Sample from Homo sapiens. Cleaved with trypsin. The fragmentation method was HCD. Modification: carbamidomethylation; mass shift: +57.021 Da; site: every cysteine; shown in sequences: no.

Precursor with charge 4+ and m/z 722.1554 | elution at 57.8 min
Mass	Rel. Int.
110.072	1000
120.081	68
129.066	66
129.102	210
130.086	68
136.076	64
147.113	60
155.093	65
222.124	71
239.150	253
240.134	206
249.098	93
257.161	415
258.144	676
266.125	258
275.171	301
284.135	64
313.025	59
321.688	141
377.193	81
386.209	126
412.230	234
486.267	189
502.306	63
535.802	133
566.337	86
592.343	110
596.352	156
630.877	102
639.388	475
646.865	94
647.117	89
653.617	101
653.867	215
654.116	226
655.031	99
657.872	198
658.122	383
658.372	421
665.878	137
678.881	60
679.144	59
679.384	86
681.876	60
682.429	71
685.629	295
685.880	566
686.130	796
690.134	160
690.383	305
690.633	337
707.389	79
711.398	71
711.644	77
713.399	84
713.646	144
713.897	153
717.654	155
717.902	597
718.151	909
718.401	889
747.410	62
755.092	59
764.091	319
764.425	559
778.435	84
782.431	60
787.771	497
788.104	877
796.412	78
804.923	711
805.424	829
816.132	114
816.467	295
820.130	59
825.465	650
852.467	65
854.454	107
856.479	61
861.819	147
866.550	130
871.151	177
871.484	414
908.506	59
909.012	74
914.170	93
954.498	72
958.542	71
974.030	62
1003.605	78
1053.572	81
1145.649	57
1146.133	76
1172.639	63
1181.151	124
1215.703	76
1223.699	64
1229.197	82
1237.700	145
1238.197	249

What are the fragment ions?
147.113 [y1 +K] | 275.171 [y2 +Q] | 412.230 [y3 +H] | 596.352 [y5 +AL] | 639.388 [y11^2] | 778.435 [y13^2 +YD] | 908.506 [y15^2 +IF] | 486.267 [b4] | 321.688 [b5^2 +R] | 386.209 [b6^2 +E] | 535.802 [b9^2 +TVV] | 592.343 [b10^2 +I] | 665.878 [b11^2 +F] | 747.410 [b12^2 +Y] | 804.923 [b13^2 +D] | 854.454 [b14^2 +V] | 655.031 [b16^3 +VR] | 764.091 [b19^3 +VVE] | 1181.151 [b20^2 +A] | 787.771 [b20^3] | 1237.700 [b21^2 +L] | 825.465 [b21^3] | 871.151 [b22^3 +H] | 129.102 [y1-H2O] | 130.086 [y1-NH3] | 257.161 [y2-H2O] | 258.144 [y2-NH3] | 707.389 [y6-H2O] | 630.877 [y11-NH3^2] | 954.498 [b8-NH3] | 1053.572 [b9-NH3] | 796.412 [b13-NH3^2] | 1172.639 [b20-NH3^2] | 717.654 [prec-H2O^4] | 717.902 [prec-NH3^4] | 110.072 [immonium H] | 120.081 [immonium F] | 136.076 [immonium Y] | 718.151 [prec-NH3^4 isotope] | 718.401 [prec-NH3^4 2nd isotope] | 764.425 [b19^3 isotope] | 788.104 [b20^3 isotope] | 805.424 [b13^2 isotope] | 871.484 [b22^3 isotope] | 909.012 [y15^2 isotope] | 1238.197 [b21^2 isotope]

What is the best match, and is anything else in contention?
RLSERETVVIFYDVVRVVEALHQK, 99%

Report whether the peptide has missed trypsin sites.
3; cleavage was missed after R1, R5 and R16.

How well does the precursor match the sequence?
Error +0.1 ppm vs. calculated m/z 722.1554.